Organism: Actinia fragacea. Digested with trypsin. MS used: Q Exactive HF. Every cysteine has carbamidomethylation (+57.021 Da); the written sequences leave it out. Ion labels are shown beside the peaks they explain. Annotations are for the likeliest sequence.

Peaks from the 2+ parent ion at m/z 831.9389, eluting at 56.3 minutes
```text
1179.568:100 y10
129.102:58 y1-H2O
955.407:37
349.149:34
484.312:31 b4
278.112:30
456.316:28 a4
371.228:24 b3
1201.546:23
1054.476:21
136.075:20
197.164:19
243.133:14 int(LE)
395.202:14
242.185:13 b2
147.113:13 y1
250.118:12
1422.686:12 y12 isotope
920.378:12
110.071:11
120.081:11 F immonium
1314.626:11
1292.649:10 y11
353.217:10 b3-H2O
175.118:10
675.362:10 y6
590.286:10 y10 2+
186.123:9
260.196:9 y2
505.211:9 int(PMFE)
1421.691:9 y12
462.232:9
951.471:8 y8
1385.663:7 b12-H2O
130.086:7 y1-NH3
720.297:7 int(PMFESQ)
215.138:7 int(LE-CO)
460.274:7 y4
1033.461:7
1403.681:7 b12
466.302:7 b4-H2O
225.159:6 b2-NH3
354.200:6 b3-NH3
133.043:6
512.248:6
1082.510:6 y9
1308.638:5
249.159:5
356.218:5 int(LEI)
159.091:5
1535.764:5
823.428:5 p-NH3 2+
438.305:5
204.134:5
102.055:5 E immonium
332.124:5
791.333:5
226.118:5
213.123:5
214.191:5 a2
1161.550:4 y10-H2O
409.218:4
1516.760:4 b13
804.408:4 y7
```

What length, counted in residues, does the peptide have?
14 residues long.

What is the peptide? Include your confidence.
KLEIPMFESQAEIK
Match probability: 0.99
Other contenders: none
Likely co-fragmented peptide: NYALFVGSEATDYGR (2+), giving y1 175.118, b2 278.112, b3 349.149, y3 395.202, b4 462.232, y9 955.407, y10 1054.476, y11 1201.546, y12 1314.626